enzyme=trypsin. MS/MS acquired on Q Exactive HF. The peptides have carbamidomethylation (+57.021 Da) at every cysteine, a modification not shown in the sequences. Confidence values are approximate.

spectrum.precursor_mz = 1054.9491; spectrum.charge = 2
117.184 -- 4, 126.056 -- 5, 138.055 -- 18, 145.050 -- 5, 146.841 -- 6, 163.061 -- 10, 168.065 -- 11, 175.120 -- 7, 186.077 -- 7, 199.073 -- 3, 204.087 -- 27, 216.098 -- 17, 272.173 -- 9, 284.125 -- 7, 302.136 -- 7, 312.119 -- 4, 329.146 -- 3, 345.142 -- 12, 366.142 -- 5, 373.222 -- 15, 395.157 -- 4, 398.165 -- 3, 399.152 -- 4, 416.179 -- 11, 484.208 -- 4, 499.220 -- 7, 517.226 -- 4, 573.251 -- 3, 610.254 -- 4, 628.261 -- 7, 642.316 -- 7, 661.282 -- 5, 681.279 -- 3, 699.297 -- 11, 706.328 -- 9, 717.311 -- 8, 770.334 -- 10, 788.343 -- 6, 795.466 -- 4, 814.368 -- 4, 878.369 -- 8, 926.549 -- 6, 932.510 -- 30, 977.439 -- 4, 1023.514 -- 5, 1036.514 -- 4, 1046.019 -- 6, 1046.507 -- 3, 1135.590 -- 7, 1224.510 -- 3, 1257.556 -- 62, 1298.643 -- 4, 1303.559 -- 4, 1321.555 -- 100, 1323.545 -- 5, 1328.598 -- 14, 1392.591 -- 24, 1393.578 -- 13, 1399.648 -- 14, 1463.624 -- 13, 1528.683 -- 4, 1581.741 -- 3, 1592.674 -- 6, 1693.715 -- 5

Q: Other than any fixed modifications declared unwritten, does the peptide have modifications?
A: Yes; oxidation on M15.

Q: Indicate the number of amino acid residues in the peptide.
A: Its length is 20 residues.

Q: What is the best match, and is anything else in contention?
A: SQEATEAAPSCVGDM[Oxidation]ADTPR [high, 99%]

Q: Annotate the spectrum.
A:
- y1, 175.120
- b2-NH3, 199.073
- b2, 216.098
- y2, 272.173
- EAT-H2O internal, 284.125
- EAT internal, 302.136
- QEA internal, 329.146
- b3, 345.142
- y3, 373.222
- b4-H2O, 398.165
- b4-NH3, 399.152
- b4, 416.179
- b5-H2O, 499.220
- b5, 517.226
- b6-H2O, 628.261
- y12²⁺, 661.282
- b7-H2O, 699.297
- y6, 706.328
- b7, 717.311
- b8-H2O, 770.334
- b8, 788.343
- y8-CH4SO, 814.368
- y8, 878.369
- y9, 977.439
- y11, 1224.510
- y12-CH4SO, 1257.556
- y12-H2O, 1303.559
- y12, 1321.555
- y13-CH4SO, 1328.598
- y13, 1392.591
- y14, 1463.624
- y15-CH4SO, 1528.683
- y15, 1592.674
- y16, 1693.715